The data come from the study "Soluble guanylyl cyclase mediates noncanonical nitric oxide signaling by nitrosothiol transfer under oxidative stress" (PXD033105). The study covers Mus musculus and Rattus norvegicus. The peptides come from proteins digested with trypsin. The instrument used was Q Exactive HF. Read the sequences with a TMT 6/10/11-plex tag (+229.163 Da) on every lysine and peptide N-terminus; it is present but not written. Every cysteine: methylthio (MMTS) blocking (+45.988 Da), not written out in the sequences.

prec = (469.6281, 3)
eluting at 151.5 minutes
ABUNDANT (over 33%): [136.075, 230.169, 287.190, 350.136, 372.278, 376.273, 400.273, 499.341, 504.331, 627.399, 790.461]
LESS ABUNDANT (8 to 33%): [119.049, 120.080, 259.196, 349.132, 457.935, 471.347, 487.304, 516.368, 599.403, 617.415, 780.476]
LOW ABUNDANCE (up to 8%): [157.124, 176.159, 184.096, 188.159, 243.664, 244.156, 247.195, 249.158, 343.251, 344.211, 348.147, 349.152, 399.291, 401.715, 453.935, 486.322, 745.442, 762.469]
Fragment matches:
Y immonium: 136.075
intact tag: 230.169
y2-NH3^2: 244.156
a1: 259.196
b1: 287.190
a2: 372.278
y1: 376.273
b2: 400.273
a3: 471.347
y2-H2O: 486.322
y2-NH3: 487.304
b3: 499.341
y2: 504.331
y3-H2O: 599.403
y3: 617.415
b4: 627.399
y4-H2O: 762.469
y4: 780.476
b5: 790.461
First choice: GIVQYLQK
Estimated confidence: 0.99
Elemental formula: C60[13C]8H113N13[15N]2O16; Share of listed intensity explained: 82%; Order taken from the database: none